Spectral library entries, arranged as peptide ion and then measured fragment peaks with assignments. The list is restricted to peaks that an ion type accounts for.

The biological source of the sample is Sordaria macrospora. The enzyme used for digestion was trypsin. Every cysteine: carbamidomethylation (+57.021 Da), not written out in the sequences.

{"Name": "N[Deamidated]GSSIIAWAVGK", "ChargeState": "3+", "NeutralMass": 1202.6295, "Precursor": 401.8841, "moz": [84.081, 86.097, 129.102, 130.086, 143.118, 145.060, 147.113, 157.134, 159.091, 171.113, 173.056, 185.128, 204.134, 230.128, 232.094, 242.077, 258.123, 260.088, 272.150, 303.202, 329.109, 329.161, 347.119, 357.190, 374.239, 428.228, 432.209, 442.191, 460.203, 555.282, 560.318, 631.355, 744.442], "int": [56, 999, 109, 18, 22, 33, 100, 21, 365, 16, 53, 13, 413, 79, 15, 58, 255, 58, 71, 308, 233, 212, 70, 16, 467, 34, 156, 296, 114, 24, 329, 497, 27], "ann": ["immonium K-NH3", "immonium L/I", "y1-H2O", "y1-NH3", "internal AV-CO", "a2", "y1", "internal IA-CO", "immonium W", "internal AV", "b2", "internal IA", "y2", "internal AW-CO", "a3", "b3-H2O", "internal AW", "b3", "y5-NH3²⁺", "y3", "b4-H2O", "internal AWA", "b4", "internal WAV", "y4", "internal AWAV", "a5", "b5-H2O", "b5", "b6-H2O", "y5", "y6", "y7"]}
Confidence: confident, 99%

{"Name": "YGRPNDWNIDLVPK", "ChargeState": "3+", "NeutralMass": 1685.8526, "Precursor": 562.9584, "moz": [129.102, 130.086, 136.075, 147.112, 159.091, 200.139, 212.102, 226.154, 228.134, 229.117, 244.165, 327.129, 342.201, 343.161, 343.233, 377.192, 456.242, 456.316, 571.351, 588.285, 684.426, 686.293, 703.315, 781.438, 798.477, 861.397, 889.390, 986.400, 1003.440, 1231.531], "int": [112, 37, 301, 96, 470, 41, 17, 136, 33, 70, 999, 32, 53, 78, 55, 86, 85, 78, 169, 76, 107, 38, 571, 30, 104, 170, 145, 21, 199, 19], "ann": ["y1-H2O", "y1-NH3", "immonium Y", "y1", "immonium W", "internal NI-CO", "internal PN", "y2-H2O", "internal NI", "b4-NH3²⁺", "y2", "internal PND", "internal IDL", "b6-H2O²⁺", "y3", "b3", "internal NIDL", "y4", "y5", "b5", "y6", "b6-NH3", "b6", "y7-NH3", "y7", "a7", "b7", "b8-NH3", "b8", "b10"]}
Confidence: confident, 99%

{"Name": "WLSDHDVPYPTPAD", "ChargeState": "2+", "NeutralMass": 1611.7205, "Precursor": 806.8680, "moz": [136.076, 141.102, 159.092, 169.097, 169.134, 171.113, 181.098, 197.129, 199.107, 201.124, 205.082, 261.124, 272.175, 302.134, 367.197, 403.186, 482.223, 500.232, 754.315, 825.383, 835.372, 853.383, 1113.501, 1293.581], "int": [69, 134, 43, 376, 57, 24, 38, 23, 42, 19, 39, 44, 50, 999, 19, 23, 61, 109, 213, 104, 62, 337, 181, 26], "ann": ["immonium Y", "internal PA-CO", "immonium W", "internal PA", "internal VP-CO", "internal PT-CO", "internal PT-H2O", "internal VP", "internal PT", "internal LS", "y2", "internal PY", "a2", "y3", "internal PTPA", "y4", "y5-H2O", "y5", "b6", "a7", "b7-H2O", "b7", "b9", "b11-H2O"]}
Confidence: confident, 98%

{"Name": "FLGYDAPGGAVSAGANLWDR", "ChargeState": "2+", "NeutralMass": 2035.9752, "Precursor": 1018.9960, "moz": [175.118, 193.097, 221.092, 233.165, 261.160, 283.139, 290.147, 318.181, 336.119, 382.210, 407.158, 449.202, 476.226, 578.260, 589.309, 596.272, 703.350, 831.417, 902.449, 989.482, 1088.551, 1159.583, 1216.609, 1217.602, 1273.639, 1353.649, 1370.679, 1441.723, 1556.761], "int": [79, 26, 18, 143, 97, 45, 31, 94, 70, 35, 33, 40, 52, 19, 22, 25, 40, 137, 97, 317, 163, 45, 47, 66, 64, 72, 999, 85, 67], "ann": ["y1", "internal GY-CO", "internal GY", "a2", "b2", "internal APGG", "y2", "b3", "internal GYD", "internal PGGAV", "internal GYDA", "internal LGYD", "y3", "b5-H2O", "y4", "b5", "y5", "y7", "y8", "y9", "y10", "y11", "y12", "y12 iso1", "y13", "y14-NH3", "y14", "y15", "y16"]}
Confidence: confident, 99%